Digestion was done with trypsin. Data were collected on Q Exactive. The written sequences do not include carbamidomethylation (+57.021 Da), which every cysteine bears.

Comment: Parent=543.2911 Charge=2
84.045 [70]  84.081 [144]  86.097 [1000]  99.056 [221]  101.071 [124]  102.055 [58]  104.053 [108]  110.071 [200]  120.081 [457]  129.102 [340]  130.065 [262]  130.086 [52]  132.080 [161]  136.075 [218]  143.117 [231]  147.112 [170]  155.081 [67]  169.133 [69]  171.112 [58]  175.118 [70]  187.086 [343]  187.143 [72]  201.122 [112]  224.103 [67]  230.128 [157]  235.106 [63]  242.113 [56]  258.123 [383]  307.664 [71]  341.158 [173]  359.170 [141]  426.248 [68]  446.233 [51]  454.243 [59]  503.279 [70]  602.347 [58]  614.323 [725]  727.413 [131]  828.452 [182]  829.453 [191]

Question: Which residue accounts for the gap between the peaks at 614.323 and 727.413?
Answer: Gap 113.090: leucine or isoleucine (L/I), residue mass 113.084.

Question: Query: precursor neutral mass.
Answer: 1084.568 Da, from (m/z − 1.00728) × 2.

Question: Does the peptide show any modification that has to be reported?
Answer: No modification to report.

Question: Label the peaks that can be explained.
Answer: 147.112 is y1 +K; 446.233 is y5; 614.323 is y7 +PA; 307.664 is y7^2; 727.413 is y8 +L; 828.452 is y9 +T; 258.123 is b2 +AW; 359.170 is b3 +T; 129.102 is y1-18; 130.086 is y1-17; 201.122 is y2-17; 341.158 is b3-18; 454.243 is b4-18; 230.128 is a2; 84.081 is imm. K-17; 86.097 is imm. L/I; 829.453 is y9+i

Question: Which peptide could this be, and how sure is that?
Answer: AWTLPAGNGAK
Estimated confidence: 99%